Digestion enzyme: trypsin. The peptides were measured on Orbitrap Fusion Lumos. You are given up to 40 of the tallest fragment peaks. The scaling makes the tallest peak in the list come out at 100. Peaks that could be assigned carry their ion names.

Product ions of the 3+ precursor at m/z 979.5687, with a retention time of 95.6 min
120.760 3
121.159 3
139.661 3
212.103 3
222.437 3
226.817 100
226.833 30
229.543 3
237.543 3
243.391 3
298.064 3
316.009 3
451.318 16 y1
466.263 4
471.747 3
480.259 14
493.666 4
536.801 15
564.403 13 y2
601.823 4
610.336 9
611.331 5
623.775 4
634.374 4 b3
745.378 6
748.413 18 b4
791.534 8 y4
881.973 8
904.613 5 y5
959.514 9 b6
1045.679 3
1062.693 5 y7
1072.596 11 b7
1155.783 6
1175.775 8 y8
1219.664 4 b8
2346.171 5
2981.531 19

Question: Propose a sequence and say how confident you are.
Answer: [+304.2071]-SIENPNIFVETNVLGTLNLLK[+304.2071]
Conf.: firm

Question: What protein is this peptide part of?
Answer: dTDP-glucose 4,6-dehydratase (rmlB, Q6MLY4), residues 96 to 116.

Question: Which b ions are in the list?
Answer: b3, b4, b6, b7 and b8.